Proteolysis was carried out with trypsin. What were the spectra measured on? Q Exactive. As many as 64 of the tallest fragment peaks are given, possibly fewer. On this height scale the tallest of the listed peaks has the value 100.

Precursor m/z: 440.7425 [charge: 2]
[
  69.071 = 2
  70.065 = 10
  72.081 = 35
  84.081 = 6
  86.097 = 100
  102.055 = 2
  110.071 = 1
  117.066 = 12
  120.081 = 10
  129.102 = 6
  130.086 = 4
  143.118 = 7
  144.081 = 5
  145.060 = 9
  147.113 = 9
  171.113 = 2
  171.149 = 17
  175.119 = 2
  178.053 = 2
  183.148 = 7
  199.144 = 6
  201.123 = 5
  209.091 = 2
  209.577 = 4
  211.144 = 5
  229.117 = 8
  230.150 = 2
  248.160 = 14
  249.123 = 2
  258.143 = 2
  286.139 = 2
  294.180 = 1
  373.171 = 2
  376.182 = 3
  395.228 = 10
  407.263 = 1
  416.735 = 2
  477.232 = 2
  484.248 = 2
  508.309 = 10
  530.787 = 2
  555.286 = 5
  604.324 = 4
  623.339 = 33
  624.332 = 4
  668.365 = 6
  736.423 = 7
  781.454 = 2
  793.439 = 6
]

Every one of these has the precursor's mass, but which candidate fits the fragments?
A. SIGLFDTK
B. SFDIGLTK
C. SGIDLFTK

It's C: SGIDLFTK. The matched b and y ions number 6 for A, 3 for B and 10 for C.

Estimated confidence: 99%
Assignments:
y1 147.113
y2 248.160
y3 395.228
y4 508.309
y5 623.339
y6 736.423
y7 793.439
b2 145.060
b3 258.143
b4 373.171
y1-H2O 129.102
y1-NH3 130.086
a2 117.066
a3 230.150
internal GI-CO 143.118
internal GI 171.113
internal ID-CO 201.123
internal ID 229.117
internal FT 249.123
internal GID 286.139
internal DLFT 477.232
immonium K-NH3 84.081
immonium L/I 86.097
immonium F 120.081